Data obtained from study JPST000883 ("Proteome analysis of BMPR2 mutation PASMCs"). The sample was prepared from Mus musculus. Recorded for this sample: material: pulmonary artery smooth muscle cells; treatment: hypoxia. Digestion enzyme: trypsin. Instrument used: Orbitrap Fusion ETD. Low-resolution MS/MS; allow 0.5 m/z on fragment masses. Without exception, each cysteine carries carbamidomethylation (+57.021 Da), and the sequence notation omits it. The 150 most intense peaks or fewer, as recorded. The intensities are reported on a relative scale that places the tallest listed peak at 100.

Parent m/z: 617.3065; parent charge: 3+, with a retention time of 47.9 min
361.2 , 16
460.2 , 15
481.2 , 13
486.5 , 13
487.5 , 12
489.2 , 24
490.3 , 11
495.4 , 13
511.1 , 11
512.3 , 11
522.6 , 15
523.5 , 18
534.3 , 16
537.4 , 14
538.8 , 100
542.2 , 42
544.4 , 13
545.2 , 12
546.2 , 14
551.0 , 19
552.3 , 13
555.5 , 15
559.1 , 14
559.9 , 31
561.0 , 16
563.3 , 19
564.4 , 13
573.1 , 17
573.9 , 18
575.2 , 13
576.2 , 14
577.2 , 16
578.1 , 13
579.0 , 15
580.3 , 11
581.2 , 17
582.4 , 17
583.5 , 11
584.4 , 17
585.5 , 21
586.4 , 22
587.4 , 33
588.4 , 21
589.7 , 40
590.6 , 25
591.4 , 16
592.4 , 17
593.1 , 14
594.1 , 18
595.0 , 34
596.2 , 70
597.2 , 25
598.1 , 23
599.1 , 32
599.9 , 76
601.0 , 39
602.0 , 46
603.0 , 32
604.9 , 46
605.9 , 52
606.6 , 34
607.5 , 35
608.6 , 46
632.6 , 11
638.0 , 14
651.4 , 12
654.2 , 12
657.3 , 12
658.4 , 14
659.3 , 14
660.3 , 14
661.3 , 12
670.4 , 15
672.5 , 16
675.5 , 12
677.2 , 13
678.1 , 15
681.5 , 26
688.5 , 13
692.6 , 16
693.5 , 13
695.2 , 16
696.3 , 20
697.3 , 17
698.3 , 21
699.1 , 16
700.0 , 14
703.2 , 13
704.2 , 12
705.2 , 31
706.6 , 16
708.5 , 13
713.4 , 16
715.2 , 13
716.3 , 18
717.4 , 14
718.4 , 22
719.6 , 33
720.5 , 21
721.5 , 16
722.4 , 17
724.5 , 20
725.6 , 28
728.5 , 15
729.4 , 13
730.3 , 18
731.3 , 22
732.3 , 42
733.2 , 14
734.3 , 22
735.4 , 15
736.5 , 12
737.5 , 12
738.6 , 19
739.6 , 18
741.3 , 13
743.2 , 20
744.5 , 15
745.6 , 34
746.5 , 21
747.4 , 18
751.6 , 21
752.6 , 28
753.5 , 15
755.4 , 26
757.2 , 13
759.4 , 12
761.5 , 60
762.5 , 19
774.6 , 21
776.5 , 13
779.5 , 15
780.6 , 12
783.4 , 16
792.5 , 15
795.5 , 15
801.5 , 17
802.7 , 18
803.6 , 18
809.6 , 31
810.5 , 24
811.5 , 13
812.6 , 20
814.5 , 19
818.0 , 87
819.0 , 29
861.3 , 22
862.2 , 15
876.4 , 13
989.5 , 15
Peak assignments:
- y3, 361.2
- y4, 489.2
- b9²⁺, 559.9
- y11²⁺, 705.2
- b6, 713.4
- y6, 732.3
- y6 13C, 733.2
- b12²⁺, 745.6
- y12²⁺, 761.5
- y13²⁺, 818.0
- y7, 861.3
- y7 13C, 862.2
- b7, 876.4
- b8, 989.5
Ranking:
1. TNIIRDYLEDQQEGR (prob. 99%)
Modified residues: none
Theoretical neutral mass: 1848.8966 Da
Observed mass: 1848.898 Da